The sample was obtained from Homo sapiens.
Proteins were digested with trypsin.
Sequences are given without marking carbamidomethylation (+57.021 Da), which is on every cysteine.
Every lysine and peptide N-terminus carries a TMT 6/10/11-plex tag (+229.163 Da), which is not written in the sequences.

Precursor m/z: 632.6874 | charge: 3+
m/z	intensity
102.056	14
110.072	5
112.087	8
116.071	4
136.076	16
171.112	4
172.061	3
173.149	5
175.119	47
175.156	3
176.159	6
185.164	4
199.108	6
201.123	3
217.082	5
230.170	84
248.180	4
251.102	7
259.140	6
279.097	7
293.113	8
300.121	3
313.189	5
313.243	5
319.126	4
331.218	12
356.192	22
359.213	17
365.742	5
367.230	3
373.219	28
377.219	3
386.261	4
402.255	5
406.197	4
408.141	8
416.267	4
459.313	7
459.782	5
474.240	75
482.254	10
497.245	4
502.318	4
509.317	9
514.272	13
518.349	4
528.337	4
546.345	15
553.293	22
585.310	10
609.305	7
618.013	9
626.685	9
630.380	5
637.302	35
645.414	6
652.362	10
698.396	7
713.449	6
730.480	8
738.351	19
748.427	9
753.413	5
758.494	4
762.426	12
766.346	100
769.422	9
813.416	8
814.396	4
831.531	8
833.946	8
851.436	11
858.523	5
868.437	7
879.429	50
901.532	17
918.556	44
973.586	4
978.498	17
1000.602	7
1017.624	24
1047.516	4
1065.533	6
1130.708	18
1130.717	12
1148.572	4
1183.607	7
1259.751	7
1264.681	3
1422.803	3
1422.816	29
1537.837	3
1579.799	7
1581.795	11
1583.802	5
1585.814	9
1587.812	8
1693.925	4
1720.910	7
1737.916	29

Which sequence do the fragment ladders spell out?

For precursor m/z 632.6874 and charge 3+: neutral mass 1895.040 Da.

Start at 19.018 (water plus a proton) and follow the y series from the C-terminus:
y1 175.119: +156.101 = R
y3 373.219: +198.100 = maybe P + T; order not shown
y4 730.480: +357.261 = K(+229.16)
y5 831.531: +101.051 = T
y6 918.556: +87.025 = S
y7 1017.624: +99.068 = V
y8 1130.708: +113.084 = L/I
y9 1259.751: +129.043 = E
y10 1422.816: +163.065 = Y
y11 1537.837: +115.021 = D
Difference between MH+ and the last y ion: 358.21 = E with the terminal +229.16

b series read N-terminus first; origin at a proton (1.007):
b1 359.213: +358.206 = E with the terminal +229.16
b2 474.240: +115.027 = D
b3 637.302: +163.062 = Y
b4 766.346: +129.044 = E
b5 879.429: +113.083 = L/I
b6 978.498: +99.069 = V
b7 1065.533: +87.035 = S

These singly charged ions give only part of the sequence: EDYELVSTK[198.100 Da]R. Read L as L or I.

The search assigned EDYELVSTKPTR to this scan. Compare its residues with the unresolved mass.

Gap 198.100 -> PT (198.100)
The whole peptide comes to 1895.041 Da, against 1895.040 measured.

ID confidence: 0.99
Marked peaks:
  102.056 immonium E
  112.087 immonium R-NH3
  136.076 immonium Y
  171.112 int. PT-CO
  175.119 y_1
  199.108 int. PT
  230.170 tag ion
  251.102 int. DY-CO
  259.140 y_2-NH3
  279.097 int. DY
  293.113 int. YE
  331.218 a_1
  356.192 y_3-NH3
  359.213 b_1
  365.742 y_4^2
  373.219 y_3
  406.197 int. YEL
  408.141 int. DYE
  416.267 y_5^2
  459.313 int. TK
  459.782 y_6^2
  474.240 b_2
  509.317 y_7^2
  528.337 int. STK-H2O
  546.345 int. STK
  609.305 a_3
  626.685 prec-H2O^3
  630.380 y_9^2
  637.302 b_3
  645.414 int. VSTK
  713.449 y_4-NH3
  730.480 y_4
  738.351 a_4
  753.413 b_9-H2O^2
  762.426 b_9^2
  766.346 b_4
  769.422 y_11^2
  831.531 y_5
  851.436 a_5
  879.429 b_5
  901.532 y_6-NH3
  918.556 y_6
  978.498 b_6
  1000.602 y_7-NH3
  1017.624 y_7
  1047.516 b_7-H2O
  1065.533 b_7
  1130.708 y_8
  1148.572 b_8-H2O
  1259.751 y_9
  1422.816 y_10
  1537.837 y_11